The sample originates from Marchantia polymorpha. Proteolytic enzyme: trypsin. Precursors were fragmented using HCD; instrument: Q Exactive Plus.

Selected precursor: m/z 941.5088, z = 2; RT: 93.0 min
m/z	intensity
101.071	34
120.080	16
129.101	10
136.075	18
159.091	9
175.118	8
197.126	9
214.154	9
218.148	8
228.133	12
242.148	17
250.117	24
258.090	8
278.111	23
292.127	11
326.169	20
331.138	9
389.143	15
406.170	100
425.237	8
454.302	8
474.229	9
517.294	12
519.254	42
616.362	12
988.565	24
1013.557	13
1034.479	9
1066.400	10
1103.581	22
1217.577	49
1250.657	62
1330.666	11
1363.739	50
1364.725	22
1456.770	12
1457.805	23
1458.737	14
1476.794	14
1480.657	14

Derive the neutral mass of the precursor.
1881.003 Da [(m/z − 1.00728) × 2].

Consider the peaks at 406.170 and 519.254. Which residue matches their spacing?
They sit 113.084 apart, and that matches leucine or isoleucine (L/I) (residue mass 113.084).

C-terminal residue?
Lysine (K).

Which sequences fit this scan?
* NYQIIFDGTTIVAEVAK [strong]

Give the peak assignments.
y2+ = 218.148, y5+ = 517.294, y6+ = 616.362, y10+ = 988.565, y11+ = 1103.581, y12+ = 1250.657, y13+ = 1363.739, b2+ = 278.111, b3+ = 406.170, b4+ = 519.254, y1-H2O+ = 129.101, b3-NH3+ = 389.143, b9-H2O+ = 1034.479, a2+ = 250.117, QI-CO internal = 214.154, QI internal = 242.148, YQ internal = 292.127, imm. Q = 101.071, imm. F = 120.080, imm. Y = 136.075

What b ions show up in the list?
b2, b3 and b4.

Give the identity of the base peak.
The identity of the m/z 406.170 peak is b3+: the first 3 residues (NYQ), charge 1+.